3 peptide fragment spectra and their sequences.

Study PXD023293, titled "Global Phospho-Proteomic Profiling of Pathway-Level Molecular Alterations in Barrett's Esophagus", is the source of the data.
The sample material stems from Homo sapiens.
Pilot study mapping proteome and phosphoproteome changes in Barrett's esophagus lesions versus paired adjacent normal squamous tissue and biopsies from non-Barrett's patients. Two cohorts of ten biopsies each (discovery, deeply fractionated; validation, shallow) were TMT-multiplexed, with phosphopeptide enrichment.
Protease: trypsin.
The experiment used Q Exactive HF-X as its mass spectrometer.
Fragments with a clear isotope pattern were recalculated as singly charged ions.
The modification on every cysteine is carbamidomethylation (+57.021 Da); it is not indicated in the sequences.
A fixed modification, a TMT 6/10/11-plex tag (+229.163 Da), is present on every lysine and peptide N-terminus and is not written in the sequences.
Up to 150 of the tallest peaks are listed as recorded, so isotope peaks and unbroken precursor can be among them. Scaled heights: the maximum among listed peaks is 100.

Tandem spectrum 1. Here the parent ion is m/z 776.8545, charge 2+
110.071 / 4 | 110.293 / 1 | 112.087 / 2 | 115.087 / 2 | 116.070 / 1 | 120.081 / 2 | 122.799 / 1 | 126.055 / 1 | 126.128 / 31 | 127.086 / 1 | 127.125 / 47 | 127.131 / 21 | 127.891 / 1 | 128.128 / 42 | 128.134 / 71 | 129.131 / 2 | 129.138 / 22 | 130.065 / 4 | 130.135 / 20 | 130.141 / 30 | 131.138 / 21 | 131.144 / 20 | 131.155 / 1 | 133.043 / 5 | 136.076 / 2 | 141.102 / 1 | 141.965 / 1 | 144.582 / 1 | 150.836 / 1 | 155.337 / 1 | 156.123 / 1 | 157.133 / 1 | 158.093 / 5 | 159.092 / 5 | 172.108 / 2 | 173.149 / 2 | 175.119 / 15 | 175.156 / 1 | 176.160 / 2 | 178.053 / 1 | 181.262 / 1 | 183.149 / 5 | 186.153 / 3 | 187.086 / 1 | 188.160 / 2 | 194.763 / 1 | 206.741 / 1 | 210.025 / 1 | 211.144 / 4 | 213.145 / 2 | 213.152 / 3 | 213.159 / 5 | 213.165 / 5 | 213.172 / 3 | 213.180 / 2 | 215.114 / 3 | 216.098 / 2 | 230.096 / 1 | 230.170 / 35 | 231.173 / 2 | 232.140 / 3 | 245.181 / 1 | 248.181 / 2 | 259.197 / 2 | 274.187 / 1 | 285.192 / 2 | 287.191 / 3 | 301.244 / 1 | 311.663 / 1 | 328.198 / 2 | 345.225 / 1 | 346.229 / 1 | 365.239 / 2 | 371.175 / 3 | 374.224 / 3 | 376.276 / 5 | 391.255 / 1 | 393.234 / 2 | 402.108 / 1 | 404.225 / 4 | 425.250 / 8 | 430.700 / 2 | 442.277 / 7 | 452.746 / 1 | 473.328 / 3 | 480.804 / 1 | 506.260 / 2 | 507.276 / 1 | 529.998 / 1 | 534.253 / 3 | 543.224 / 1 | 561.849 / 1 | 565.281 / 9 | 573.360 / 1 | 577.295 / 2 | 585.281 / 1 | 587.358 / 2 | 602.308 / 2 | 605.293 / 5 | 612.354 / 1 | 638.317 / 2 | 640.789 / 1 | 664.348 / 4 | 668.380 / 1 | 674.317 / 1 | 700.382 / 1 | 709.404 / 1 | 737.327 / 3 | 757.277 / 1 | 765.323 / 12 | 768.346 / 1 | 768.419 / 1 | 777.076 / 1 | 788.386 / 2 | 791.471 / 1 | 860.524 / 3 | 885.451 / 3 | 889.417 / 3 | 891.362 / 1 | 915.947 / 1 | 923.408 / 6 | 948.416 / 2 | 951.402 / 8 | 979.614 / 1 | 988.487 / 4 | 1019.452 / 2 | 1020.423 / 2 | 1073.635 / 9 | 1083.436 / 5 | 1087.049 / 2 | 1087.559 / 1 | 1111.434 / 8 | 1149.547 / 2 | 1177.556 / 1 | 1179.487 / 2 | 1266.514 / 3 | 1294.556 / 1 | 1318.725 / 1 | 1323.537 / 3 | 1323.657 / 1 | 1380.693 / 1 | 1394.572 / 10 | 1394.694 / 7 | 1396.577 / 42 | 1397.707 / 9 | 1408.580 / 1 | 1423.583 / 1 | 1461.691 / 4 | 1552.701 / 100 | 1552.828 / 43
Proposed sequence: GSCACWCPLGR
Probability: 0.99
Alternatives: n/a
Modified residues: only the fixed ones
Intensity explained: 68%
Bond coverage: 10 of 10
Residues whose order the peaks leave open: none
Peak assignments:
112.087	Imm-R-NH3
126.128	tag reporter
127.125	tag reporter
127.131	tag reporter
128.128	tag reporter
128.134	tag reporter
129.131	tag reporter
129.138	tag reporter
130.135	tag reporter
130.141	tag reporter
131.138	tag reporter
131.144	tag reporter
133.043	Imm-C(cam)
158.093	y1-NH3
159.092	Imm-W
175.119	y1
215.114	y2-NH3
230.170	whole tag
231.173	whole tag+i
232.140	y2
259.197	a1
287.191	b1
328.198	y3-NH3
345.225	y3
346.229	a2
371.175	internal CPL
374.224	b2
425.250	y4-NH3
442.277	y4
506.260	a3
534.253	b3
577.295	a4
585.281	y5-NH3
602.308	y5
605.293	b4
737.327	a5
765.323	b5
768.346	p-NH3²⁺
788.386	y6
923.408	a6
948.416	y7
951.402	b6
1019.452	y8
1083.436	a7
1111.434	b7
1179.487	y9
1266.514	y10
1552.701	p

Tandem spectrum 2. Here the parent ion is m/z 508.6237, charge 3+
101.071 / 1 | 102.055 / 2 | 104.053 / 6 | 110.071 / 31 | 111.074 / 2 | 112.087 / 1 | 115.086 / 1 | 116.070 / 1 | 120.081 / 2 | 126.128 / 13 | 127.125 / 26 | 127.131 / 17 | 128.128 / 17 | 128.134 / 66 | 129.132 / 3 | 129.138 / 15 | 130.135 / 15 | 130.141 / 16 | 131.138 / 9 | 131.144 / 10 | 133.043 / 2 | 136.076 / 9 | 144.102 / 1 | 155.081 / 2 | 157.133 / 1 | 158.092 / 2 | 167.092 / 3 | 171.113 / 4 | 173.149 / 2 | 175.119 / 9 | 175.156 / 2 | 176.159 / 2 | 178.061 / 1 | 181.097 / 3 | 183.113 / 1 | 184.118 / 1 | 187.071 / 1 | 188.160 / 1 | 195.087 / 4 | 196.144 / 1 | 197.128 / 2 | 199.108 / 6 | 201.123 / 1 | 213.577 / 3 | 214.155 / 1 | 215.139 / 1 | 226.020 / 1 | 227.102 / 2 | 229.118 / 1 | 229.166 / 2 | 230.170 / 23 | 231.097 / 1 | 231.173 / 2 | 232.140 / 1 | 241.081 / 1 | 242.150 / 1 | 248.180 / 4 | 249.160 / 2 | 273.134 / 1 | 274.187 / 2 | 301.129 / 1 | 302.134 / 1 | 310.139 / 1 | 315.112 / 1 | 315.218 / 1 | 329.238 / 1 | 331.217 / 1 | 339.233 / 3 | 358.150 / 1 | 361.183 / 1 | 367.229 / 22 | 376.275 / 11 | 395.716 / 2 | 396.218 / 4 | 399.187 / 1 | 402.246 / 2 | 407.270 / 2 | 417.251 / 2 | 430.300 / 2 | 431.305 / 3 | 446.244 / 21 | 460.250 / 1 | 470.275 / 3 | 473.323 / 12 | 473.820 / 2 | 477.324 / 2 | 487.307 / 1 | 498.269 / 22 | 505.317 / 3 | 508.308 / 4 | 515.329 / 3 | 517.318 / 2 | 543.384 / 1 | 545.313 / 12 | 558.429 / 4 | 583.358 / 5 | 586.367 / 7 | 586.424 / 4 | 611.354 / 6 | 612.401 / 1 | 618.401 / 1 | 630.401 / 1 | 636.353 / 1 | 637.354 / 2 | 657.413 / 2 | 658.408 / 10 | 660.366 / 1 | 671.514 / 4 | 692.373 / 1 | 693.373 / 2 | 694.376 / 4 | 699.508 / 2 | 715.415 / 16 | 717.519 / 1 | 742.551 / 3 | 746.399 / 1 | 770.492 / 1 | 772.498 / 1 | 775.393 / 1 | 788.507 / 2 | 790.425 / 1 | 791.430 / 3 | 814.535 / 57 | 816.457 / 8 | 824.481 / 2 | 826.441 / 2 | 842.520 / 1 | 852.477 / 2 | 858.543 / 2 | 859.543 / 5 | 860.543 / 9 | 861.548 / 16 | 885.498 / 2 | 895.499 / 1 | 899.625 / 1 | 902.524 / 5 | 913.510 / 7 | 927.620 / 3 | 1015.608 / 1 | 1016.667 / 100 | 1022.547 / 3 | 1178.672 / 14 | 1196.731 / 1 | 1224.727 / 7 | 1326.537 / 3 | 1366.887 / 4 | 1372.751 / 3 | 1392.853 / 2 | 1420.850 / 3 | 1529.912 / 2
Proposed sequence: HMIPTEALQVR
Probability: 0.99
Alternatives: n/a
Modified residues: only the fixed ones
Intensity explained: 45%
Bond coverage: 10 of 10
Residues whose order the peaks leave open: none
Peak assignments:
101.071	Imm-Q
102.055	Imm-E
104.053	Imm-M
110.071	Imm-H
111.074	Imm-H+i
112.087	Imm-R-NH3
126.128	tag reporter
127.125	tag reporter
127.131	tag reporter
128.128	tag reporter
128.134	tag reporter
129.132	tag reporter
129.138	tag reporter
130.135	tag reporter
130.141	tag reporter
131.138	tag reporter
131.144	tag reporter
158.092	y1-NH3
175.119	y1
184.118	b1²⁺
230.170	whole tag
231.173	whole tag+i
274.187	y2
302.134	internal TEA
339.233	a1
367.229	b1
399.187	internal PTEA
402.246	y3
470.275	a2
498.269	b2
515.329	y4
583.358	a3
586.367	y5
611.354	b3
715.415	y6
816.457	y7
895.499	y8-H2O
913.510	y8

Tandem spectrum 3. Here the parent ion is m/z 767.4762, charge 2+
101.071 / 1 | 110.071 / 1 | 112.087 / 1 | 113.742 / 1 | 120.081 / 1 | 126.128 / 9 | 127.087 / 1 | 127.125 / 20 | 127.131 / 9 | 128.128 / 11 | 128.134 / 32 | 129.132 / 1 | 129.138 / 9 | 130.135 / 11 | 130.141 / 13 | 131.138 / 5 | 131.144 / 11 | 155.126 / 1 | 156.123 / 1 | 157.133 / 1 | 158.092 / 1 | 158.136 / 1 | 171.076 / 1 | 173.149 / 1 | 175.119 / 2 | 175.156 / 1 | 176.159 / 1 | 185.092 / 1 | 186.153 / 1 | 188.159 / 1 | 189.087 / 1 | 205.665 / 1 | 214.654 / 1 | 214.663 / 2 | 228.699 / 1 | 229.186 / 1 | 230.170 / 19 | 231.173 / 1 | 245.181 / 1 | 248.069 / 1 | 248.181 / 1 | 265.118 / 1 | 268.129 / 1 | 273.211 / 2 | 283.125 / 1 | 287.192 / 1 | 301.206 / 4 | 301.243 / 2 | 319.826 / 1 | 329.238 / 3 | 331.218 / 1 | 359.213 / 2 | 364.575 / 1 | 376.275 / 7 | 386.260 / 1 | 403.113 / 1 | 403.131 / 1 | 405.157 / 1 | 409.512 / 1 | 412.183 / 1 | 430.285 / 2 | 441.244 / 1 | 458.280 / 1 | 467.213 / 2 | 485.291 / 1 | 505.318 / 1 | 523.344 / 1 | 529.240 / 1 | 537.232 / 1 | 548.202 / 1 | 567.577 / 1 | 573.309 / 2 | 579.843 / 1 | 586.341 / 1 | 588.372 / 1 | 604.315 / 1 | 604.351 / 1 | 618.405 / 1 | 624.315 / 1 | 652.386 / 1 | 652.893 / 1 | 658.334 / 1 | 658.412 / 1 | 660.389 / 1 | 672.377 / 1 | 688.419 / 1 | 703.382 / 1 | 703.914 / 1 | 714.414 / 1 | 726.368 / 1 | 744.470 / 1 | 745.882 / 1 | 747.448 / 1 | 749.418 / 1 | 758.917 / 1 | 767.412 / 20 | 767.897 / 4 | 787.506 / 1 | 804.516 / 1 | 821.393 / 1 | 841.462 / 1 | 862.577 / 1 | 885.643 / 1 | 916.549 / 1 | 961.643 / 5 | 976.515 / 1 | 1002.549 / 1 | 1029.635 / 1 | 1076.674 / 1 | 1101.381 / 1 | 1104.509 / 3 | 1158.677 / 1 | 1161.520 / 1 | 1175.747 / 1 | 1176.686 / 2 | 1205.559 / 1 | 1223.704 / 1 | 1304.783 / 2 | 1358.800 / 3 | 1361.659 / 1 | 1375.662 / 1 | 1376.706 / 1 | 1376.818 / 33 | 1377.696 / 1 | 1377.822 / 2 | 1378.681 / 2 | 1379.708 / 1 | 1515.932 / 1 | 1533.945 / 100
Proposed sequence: EVDVKEK
Probability: 0.90
Alternatives: n/a
Modified residues: only the fixed ones
Intensity explained: 67%
Bond coverage: 6 of 6
Residues whose order the peaks leave open: none
Peak assignments:
126.128	tag reporter
127.125	tag reporter
127.131	tag reporter
128.128	tag reporter
128.134	tag reporter
129.132	tag reporter
129.138	tag reporter
130.135	tag reporter
130.141	tag reporter
131.138	tag reporter
131.144	tag reporter
230.170	whole tag
231.173	whole tag+i
331.218	a1
359.213	b1
376.275	y1
430.285	a2
458.280	b2
505.318	y2
573.309	b3
579.843	b6²⁺
588.372	y6²⁺
672.377	b4
862.577	y3
961.643	y4
1029.635	b5
1076.674	y5
1158.677	b6
1175.747	y6
1533.945	p